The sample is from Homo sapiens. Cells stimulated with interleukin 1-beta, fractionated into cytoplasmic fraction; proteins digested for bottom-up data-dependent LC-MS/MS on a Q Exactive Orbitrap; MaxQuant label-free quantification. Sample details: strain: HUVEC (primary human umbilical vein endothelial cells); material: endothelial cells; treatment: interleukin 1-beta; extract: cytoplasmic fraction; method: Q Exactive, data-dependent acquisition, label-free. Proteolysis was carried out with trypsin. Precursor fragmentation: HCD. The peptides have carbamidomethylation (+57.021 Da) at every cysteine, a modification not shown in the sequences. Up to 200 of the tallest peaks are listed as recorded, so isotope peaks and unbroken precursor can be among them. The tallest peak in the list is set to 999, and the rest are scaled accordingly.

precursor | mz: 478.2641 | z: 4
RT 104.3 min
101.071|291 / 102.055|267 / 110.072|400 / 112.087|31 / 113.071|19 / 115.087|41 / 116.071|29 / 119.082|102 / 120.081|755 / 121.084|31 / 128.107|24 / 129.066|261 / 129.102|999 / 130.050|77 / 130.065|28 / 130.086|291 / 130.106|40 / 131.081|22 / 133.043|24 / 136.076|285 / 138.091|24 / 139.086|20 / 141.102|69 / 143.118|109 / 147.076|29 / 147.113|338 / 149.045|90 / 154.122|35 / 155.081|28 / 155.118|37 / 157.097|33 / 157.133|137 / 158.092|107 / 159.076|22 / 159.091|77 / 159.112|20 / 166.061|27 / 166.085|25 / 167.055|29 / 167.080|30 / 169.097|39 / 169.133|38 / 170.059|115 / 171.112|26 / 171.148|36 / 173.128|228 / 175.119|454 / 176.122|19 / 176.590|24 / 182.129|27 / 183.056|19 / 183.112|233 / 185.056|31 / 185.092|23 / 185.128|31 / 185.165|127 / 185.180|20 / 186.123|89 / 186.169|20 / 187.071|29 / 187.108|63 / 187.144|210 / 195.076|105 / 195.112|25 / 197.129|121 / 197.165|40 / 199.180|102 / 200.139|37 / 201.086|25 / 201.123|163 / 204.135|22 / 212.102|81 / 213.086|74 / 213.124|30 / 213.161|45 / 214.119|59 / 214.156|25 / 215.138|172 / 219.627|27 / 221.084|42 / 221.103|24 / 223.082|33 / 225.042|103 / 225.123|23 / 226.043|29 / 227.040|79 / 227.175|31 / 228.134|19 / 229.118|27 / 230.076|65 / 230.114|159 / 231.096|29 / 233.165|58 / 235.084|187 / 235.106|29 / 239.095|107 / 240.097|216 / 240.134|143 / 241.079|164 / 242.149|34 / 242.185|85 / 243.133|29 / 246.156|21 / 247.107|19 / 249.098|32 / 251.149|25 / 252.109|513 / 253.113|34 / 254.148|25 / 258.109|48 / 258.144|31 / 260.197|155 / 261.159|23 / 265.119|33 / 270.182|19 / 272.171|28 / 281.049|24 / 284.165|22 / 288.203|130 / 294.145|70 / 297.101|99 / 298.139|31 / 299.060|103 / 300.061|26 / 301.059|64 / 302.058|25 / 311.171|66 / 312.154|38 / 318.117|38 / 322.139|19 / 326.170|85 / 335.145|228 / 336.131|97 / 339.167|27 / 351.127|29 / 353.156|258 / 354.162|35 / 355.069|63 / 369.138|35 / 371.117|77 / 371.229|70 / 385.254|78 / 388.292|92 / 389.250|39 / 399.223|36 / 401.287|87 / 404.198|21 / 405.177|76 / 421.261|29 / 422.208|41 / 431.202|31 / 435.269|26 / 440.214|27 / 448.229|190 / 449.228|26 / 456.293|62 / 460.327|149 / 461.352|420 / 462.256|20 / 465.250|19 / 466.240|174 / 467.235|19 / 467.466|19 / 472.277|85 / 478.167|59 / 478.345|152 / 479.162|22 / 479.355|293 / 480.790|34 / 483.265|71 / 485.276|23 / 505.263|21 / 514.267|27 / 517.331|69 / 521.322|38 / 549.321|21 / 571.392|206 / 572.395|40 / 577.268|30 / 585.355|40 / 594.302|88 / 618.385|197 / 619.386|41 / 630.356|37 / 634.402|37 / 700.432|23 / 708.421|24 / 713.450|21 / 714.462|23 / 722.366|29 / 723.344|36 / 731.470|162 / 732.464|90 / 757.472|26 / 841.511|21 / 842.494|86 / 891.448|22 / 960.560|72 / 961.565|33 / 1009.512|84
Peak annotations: y1 (147.113), y2 (260.197), y3 (388.292), y4 (517.331), y5 (618.385), y6 (731.470), y8 (960.560), y8++ (480.790), b2 (252.109), b3 (353.156), b4 (466.240), b5 (594.302), b6 (723.344), y1-H2O (129.102), y1-NH3 (130.086), y2-H2O (242.185), y6-H2O (713.450), y7-H2O (841.511), y7-NH3 (842.494), y7-H2O++ (421.261), y8-NH3++ (472.277), y9-H2O++ (521.322), y10-H2O++ (585.355), b2-NH3 (235.084), b3-H2O (335.145), b3-NH3 (336.131), b4-H2O (448.229), b5-NH3 (577.268), int EKL (371.229), imm. Q (101.071), imm. E (102.055), imm. H (110.072), b2 M+1 (253.113), b3 M+1 (354.162), b4-H2O M+1 (449.228), y5 M+1 (619.386), y8 M+1 (961.565)
Rank 1: NHTLQEQVTQLTEKLK
Certainty: 0.99
Other possibilities: none found
Chemical formula: C82H140N24O28
Share of listed intensity explained: 34%
Bond coverage: 12 of 15
Source protein: Early endosome antigen 1 (EEA1, Q15075)
Position in protein: 570-585
Measured neutral mass: 1909.027 Da